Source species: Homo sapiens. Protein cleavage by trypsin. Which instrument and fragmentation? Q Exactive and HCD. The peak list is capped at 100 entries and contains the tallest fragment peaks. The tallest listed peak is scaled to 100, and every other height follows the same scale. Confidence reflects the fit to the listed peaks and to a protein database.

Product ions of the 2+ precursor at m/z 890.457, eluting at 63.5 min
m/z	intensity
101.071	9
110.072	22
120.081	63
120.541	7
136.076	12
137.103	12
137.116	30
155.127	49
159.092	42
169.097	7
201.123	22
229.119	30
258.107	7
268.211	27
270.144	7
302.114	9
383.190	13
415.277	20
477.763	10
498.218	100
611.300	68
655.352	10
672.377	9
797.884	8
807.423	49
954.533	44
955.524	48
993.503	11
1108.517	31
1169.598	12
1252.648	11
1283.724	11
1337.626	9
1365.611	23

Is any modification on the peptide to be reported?
Yes - a heavy SILAC label on R1 and a heavy SILAC label on K14.

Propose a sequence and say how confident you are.
R(+10)TDDIPVWDQEFLK(+8), 0.99

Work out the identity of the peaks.
imm. Q 101.071
imm. F 120.081
y1-H2O 137.116
y1 155.127
imm. W 159.092
int(DI-CO) 201.123
int(DI) 229.119
int(QE) 258.107
y2 268.211
int(WD) 302.114
b3 383.190
y3 415.277
b4 498.218
b5 611.300
y5-NH3 655.352
y5 672.377
b7 807.423
b8 993.503
b9 1108.517
y9 1169.598
a11 1337.626
b11 1365.611

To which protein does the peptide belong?
S-phase kinase-associated protein 1 (SKP1, P63208), residues 81 to 94.